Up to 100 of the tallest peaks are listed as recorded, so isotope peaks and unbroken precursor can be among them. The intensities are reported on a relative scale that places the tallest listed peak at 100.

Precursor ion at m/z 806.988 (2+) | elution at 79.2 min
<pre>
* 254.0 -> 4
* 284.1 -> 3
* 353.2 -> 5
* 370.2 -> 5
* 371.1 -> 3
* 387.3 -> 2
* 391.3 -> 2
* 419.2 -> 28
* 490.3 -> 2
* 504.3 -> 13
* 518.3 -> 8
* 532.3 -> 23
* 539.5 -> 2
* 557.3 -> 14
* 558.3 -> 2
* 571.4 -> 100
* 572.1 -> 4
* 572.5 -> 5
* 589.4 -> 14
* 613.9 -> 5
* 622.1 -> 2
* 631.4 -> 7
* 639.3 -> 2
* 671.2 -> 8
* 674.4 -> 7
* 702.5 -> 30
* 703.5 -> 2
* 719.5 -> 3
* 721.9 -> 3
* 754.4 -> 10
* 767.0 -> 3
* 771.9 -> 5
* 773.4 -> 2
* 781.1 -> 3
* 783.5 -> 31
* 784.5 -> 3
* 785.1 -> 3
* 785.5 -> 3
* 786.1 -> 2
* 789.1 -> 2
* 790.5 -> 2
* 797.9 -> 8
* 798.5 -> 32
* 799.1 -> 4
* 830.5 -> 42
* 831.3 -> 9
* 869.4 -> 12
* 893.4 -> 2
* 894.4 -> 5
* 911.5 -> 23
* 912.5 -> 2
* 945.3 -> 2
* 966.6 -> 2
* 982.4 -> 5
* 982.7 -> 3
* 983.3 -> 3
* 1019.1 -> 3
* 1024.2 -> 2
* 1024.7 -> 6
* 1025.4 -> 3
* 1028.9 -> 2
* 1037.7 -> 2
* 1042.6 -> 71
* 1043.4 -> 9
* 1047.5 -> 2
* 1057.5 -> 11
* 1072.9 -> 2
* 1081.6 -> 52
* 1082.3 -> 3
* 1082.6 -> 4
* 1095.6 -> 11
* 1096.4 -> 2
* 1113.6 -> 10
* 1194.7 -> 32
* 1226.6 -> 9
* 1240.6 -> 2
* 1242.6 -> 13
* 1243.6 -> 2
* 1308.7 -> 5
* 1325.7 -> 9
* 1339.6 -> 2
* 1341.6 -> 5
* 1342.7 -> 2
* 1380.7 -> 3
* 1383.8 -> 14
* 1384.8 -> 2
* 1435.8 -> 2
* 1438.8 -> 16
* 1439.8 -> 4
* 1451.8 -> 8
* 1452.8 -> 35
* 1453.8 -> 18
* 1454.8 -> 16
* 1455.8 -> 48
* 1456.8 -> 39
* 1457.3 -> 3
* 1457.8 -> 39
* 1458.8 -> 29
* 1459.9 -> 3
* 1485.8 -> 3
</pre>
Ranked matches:
#1 [TMTpro]-NIGIQPDAIVLR [very high, 99%]
Mods: a TMTpro tag on the N-terminus; Chemical formula: C66[13C]7H126N18[15N]2O20; Calculated mass: 1611.9633 Da; Explained intensity: 54%; Observed mass: 1611.961 Da
Assignments:
mz,ion
370.2,y3-17
387.3,y3
391.3,a1
419.2,b1
504.3,a2
532.3,b2
571.4,y5
589.4,b3
674.4,a4
702.5,b4
703.5,b4 13C
783.5,y7
784.5,y7 13C
798.5,p-18^2
830.5,b5
893.4,y8-18
911.5,y8
912.5,y8 13C
1042.6,b7
1043.4,b7 13C
1081.6,y10
1095.6,b8-18
1113.6,b8
1194.7,y11
1226.6,b9
1308.7,b10-17
1325.7,b10
1438.8,b11
1439.8,b11 13C

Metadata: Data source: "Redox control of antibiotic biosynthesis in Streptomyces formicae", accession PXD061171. Organism of origin: Streptomyces formicae. Biomass from SFM agar (5 days, cellophane) lysed in SDS, chloroform/methanol precipitation, trypsin digestion in SDC, TMT16plex labelling, pooled, high-pH reversed-phase fractionation, LC-MS/MS on Orbitrap Eclipse. Sample conditions: material: whole-cell biomass; medium: SFM agar; time: 5 days growth. Protease for the digest: trypsin. MS2 spectra: CID, acquired on Orbitrap Eclipse. Fragment masses are of low resolution, good to about 0.5 m/z.